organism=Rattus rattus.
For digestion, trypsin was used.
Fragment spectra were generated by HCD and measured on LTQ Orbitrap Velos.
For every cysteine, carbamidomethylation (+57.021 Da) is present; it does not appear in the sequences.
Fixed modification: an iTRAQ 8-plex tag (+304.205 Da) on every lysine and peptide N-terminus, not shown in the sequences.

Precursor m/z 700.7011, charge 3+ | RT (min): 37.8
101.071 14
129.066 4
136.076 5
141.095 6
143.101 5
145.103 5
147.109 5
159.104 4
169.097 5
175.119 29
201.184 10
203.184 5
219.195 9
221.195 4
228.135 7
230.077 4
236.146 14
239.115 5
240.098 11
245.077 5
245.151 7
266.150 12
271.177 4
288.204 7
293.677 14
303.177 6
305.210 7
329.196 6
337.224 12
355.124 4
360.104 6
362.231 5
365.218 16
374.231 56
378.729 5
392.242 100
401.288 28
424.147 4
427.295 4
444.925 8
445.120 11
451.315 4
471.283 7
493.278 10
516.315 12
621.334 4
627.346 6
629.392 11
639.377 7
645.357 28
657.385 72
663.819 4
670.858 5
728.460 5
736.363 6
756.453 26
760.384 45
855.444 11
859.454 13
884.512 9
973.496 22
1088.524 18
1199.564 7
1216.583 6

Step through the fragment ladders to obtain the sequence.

Precursor (3+) at m/z 700.7011: neutral mass 2099.081 Da.

Starting from water plus a proton (19.018), the y series reads from the C-terminus:
y1 175.119: +156.101 = R
y2 288.204: +113.085 = L/I
y3 401.288: +113.084 = L/I
y4 516.315: +115.027 = D
y5 645.357: +129.042 = E
y6 760.384: +115.027 = D
y7 859.454: +99.070 = V
y8 973.496: +114.042 = N
y9 1088.524: +115.028 = D
y10 1216.583: +128.059 = Q
From the last y ion to the whole peptide (MH+): 883.51 = a gap, not read here

Stepping through the b ions from the N-terminus, beginning from a proton (1.007):
b1 392.242: +391.235 = S with the terminal +304.21
b ion 657.385: +265.143 = a gap, not read here
b ion 756.453: +99.068 = V
b ion 884.512: +128.059 = Q

These singly charged ions give only part of the sequence: S[265.143]VQQDNVDEDLLR. Leu and Ile weigh the same, so both are written L.

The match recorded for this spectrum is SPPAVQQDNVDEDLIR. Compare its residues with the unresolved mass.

Gap 265.143 -> PPA (265.143)
Whole peptide: calculated 2099.080 Da, measured 2099.081.

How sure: 0.99
Ions assigned:
m/z 101.071: Imm-Q
m/z 169.097: int. PA
m/z 175.119: y1
m/z 228.135: int. VQ
m/z 230.077: int. DN
m/z 245.077: int. DE
m/z 266.150: int. PPA
m/z 271.177: y2-NH3
m/z 288.204: y2
m/z 305.210: tag ion
m/z 360.104: int. DED
m/z 365.218: int. PPAV
m/z 392.242: b1
m/z 401.288: y3
m/z 471.283: b2-H2O
m/z 493.278: int. PPAVQ
m/z 516.315: y4
m/z 621.334: int. PPAVQQ
m/z 627.346: y5-H2O
m/z 629.392: a4
m/z 639.377: b4-H2O
m/z 645.357: y5
m/z 657.385: b4
m/z 663.819: y11-H2O++
m/z 728.460: a5
m/z 756.453: b5
m/z 760.384: y6
m/z 859.454: y7
m/z 884.512: b6
m/z 973.496: y8
m/z 1088.524: y9
m/z 1199.564: y10-NH3
m/z 1216.583: y10